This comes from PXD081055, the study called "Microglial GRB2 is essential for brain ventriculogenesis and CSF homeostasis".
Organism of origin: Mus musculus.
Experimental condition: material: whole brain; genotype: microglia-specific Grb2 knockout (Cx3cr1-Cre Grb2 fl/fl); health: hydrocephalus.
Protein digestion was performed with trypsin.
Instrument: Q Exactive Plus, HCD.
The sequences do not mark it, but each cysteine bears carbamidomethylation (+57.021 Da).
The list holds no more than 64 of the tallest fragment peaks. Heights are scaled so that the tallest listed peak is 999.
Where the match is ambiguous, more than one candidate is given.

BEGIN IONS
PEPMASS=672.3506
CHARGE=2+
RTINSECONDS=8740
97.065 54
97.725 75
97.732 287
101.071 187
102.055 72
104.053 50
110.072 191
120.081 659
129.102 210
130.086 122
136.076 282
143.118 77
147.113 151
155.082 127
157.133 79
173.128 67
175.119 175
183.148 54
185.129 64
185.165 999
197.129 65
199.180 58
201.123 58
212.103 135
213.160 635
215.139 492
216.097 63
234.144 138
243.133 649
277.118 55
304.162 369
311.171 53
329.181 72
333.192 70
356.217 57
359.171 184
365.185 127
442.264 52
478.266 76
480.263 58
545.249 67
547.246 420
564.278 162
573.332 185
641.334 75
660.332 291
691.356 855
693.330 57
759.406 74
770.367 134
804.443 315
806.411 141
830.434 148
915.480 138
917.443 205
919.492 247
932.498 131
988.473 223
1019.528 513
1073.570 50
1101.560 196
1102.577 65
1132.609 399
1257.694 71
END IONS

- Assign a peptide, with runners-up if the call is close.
  LELAFEYLMSK
Conf.: confident, 99%

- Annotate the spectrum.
  102.055 = immonium E; 104.053 = immonium M; 120.081 = immonium F; 129.102 = y1-H2O; 130.086 = y1-NH3; 136.076 = immonium Y; 147.113 = y1; 215.139 = a2; 234.144 = y2; 243.133 = b2; 356.217 = b3; 365.185 = y3; 478.266 = y4; 641.334 = y5; 770.367 = y6; 917.443 = y7; 988.473 = y8; 1101.560 = y9
Probably co-isolated: GNAELAHILPGLAVLGADER/3 at m/z 672.70, with 175.119 = y1; 304.162 = y2; 547.246 = y5; 660.332 = y6; 693.330 = b7; 806.411 = b8; 830.434 = y8; 919.492 = b9; 1073.570 = b11; 1257.694 = b13